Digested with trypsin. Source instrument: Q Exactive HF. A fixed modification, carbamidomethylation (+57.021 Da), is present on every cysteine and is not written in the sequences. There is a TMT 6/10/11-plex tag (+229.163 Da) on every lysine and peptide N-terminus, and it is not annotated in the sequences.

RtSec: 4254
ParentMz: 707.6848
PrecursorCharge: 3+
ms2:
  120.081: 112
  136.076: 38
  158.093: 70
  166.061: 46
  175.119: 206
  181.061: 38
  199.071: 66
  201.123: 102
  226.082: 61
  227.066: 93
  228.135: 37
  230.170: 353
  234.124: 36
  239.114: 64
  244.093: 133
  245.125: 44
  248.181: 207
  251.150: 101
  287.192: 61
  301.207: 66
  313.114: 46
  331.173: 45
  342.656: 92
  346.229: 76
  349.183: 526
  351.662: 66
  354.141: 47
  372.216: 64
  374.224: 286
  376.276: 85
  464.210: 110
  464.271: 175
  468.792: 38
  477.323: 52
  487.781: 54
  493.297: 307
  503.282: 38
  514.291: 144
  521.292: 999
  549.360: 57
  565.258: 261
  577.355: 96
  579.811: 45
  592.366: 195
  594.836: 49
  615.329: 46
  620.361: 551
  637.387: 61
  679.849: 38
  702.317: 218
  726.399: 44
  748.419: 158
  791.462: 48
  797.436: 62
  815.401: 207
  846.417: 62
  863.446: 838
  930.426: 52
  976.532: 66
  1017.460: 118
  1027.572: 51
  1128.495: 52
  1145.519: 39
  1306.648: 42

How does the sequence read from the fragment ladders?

Precursor neutral mass is 2120.033 Da (m/z 707.6848, charge state 3+).

In the y series, reading runs from the C-terminus and begins at water plus a proton (19.018):
y1 175.119: +156.101 = R
y3 349.183: +174.064 = perhaps S + S
y4 464.210: +115.027 = D
y5 565.258: +101.048 = T
y6 702.317: +137.059 = H
y7 815.401: +113.084 = L/I
y8 930.426: +115.025 = D
y9 1017.460: +87.034 = S
y10 1145.519: +128.059 = Q
Subtracting the last y ion from MH+: 975.52 = a gap, not read here

Here is the b series, read from the N-terminus and starting from a proton (1.007):
b1 287.192: +286.185 = G with the terminal +229.16
b2 374.224: +87.032 = S
b3 521.292: +147.068 = F
b4 620.361: +99.069 = V
b5 748.419: +128.058 = Q
b6 863.446: +115.027 = D
b7 976.532: +113.086 = L/I
b? 1306.648: +330.116 = a gap, not read here

The steps fix GSFVQDLQSDLHTD<gap 174.064>R, where a mass stands for residues that they leave open. Read L as L or I.

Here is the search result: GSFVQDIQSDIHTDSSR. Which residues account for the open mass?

Gap 174.064 -> SS (174.064)
The peptide's calculated mass is 2120.034 Da.

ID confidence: 0.99
Fragment ions:
175.119	y1+
349.183	y3+
464.210	y4+
565.258	y5+
702.317	y6+
351.662	y6++
815.401	y7+
930.426	y8+
1017.460	y9+
1145.519	y10+
287.192	b1+
374.224	b2+
521.292	b3+
620.361	b4+
748.419	b5+
863.446	b6+
976.532	b7+
1306.648	b10+
158.093	y1-NH3+
245.125	y2-NH3+
331.173	y3-H2O+
342.656	y6-H2O++
1128.495	y10-NH3+
503.282	b3-H2O+
846.417	b6-NH3+
346.229	a2+
493.297	a3+
592.366	a4+
228.135	int(VQ)
239.114	int(HT)
244.093	int(QD)
251.150	int(IH)
354.141	int(HTD)
120.081	immonium F
230.170	tag ion